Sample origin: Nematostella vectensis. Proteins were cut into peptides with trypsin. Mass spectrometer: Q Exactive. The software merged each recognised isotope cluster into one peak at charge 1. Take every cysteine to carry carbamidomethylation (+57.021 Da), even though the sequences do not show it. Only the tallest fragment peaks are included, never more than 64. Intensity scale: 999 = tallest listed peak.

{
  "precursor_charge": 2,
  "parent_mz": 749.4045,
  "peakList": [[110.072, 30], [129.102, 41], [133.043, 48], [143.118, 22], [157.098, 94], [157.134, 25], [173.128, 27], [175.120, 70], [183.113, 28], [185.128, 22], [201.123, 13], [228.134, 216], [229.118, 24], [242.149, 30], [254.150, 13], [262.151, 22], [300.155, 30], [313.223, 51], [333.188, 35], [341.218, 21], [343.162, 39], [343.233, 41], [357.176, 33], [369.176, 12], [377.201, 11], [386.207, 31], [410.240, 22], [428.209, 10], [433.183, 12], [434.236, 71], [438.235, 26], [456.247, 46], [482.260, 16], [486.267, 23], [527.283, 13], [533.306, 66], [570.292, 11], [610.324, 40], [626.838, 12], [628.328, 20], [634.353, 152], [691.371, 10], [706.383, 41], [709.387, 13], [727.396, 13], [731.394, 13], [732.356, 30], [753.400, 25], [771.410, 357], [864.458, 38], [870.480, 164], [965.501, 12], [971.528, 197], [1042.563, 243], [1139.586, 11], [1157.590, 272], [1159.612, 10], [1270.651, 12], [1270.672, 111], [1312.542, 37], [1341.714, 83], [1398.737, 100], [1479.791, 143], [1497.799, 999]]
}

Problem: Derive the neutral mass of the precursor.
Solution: The value is 1496.794 Da, the product of (m/z − 1.00728) and 2.

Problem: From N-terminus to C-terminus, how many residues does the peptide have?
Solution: It has 15 residues.

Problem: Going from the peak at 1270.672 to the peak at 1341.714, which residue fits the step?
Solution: The peaks are 71.042 apart, matching alanine (A) with residue mass 71.037.

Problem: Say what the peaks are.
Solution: 175.120 y1; 262.151 y2; 333.188 y3; 434.236 y4; 533.306 y5; 634.353 y6; 771.410 y7; 386.207 y7^2; 870.480 y8; 971.528 y9; 486.267 y9^2; 1042.563 y10; 1157.590 y11; 1270.672 y12; 1341.714 y13; 1398.737 y14; 157.098 b2; 228.134 b3; 341.218 b4; 456.247 b5; 527.283 b6; 628.328 b7; 727.396 b8; 864.458 b9; 965.501 b10; 753.400 y7-18; 377.201 y7-18^2; 1139.586 y11-18; 570.292 y11-18^2; 626.838 y12-18^2; 438.235 b5-18; 610.324 b7-18; 709.387 b8-18; 129.102 a2; 313.223 a4; 1497.799 p; 157.134 internal AL-28; 173.128 internal TV-28; 183.113 internal TV-18; 185.128 internal AL; 201.123 internal TV; 229.118 internal LD; 242.149 internal GAL; 300.155 internal ALD; 357.176 internal GALD; 110.072 H immonium

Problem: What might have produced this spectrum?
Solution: VGALDATVHTVTASR
ID confidence: 0.99
Runners-up: none